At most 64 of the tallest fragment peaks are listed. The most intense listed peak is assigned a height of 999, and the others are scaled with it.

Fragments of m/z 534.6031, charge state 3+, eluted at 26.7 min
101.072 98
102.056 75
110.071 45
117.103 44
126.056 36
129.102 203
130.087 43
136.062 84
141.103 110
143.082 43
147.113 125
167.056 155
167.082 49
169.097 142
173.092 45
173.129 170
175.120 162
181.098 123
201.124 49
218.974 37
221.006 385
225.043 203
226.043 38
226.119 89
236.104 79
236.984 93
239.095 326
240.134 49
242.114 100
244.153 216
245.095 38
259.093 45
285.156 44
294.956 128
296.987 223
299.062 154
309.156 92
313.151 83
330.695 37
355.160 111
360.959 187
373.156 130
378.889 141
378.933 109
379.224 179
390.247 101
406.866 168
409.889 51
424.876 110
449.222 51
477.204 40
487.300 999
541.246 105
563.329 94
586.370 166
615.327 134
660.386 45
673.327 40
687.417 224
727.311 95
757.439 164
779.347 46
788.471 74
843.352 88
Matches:
1. M[Oxidation]PQPAADSTTVPSKR: confident
Mods: oxidation on M1
Intensity explained: 37%
Protein match: Something that sticks like glue, isoform A (snama, Q9XZ21)
Location: 372-386
Precursor neutral mass: 1600.787 Da
Residues the ladder does not order: M1-P2, P4-A5, A6-D7, S13-K14
Identified fragments: 101.072 = Imm-Q, 175.120 = y1, 181.098 = b2-CH4SO, 240.134 = internal-PAA, 244.153 = y4(2+), 245.095 = b2, 309.156 = b3-CH4SO, 355.160 = internal-PAAD, 373.156 = b3, 390.247 = y3, 487.300 = y4, 541.246 = b5, 586.370 = y5, 615.327 = y12(2+), 687.417 = y6, 727.311 = b7, 788.471 = y7

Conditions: Taxonomy: Drosophila melanogaster. Proteins were subjected to digestion with trypsin. MS2 spectra: HCD, acquired on Q Exactive.